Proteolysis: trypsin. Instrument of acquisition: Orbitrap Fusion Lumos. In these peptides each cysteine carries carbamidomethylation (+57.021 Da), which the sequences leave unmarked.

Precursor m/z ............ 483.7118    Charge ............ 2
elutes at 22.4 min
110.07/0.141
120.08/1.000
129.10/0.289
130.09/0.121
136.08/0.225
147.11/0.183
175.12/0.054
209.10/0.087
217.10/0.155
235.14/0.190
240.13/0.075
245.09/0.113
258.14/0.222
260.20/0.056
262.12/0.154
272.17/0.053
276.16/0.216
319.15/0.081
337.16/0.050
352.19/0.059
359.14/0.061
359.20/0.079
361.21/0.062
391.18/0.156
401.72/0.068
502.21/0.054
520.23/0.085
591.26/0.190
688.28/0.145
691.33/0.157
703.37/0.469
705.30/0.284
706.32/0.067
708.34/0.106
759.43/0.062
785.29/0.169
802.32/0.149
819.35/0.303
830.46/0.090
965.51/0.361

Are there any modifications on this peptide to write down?
No modification to report.

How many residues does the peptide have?
Peptide length = 8 residues.

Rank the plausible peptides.
FNNAEDEK
Confidence: 99%

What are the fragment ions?
* 147.11 = y1
* 276.16 = y2
* 391.18 = y3
* 520.23 = y4
* 591.26 = y5
* 705.30 = y6
* 819.35 = y7
* 262.12 = b2
* 129.10 = y1-18
* 130.09 = y1-17
* 258.14 = y2-18
* 502.21 = y4-18
* 688.28 = y6-17
* 802.32 = y7-17
* 245.09 = b2-17
* 359.14 = b3-17
* 120.08 = immonium F

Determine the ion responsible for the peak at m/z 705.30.
It is y6 at m/z 705.30: the last 6 residues (NAEDEK), charge 1+.

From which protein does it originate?
ATP synthase subunit alpha (g.31398, A0A1B6FR19, Cuerna arida), residues 247 to 254.

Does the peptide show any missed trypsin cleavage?
Count: 0.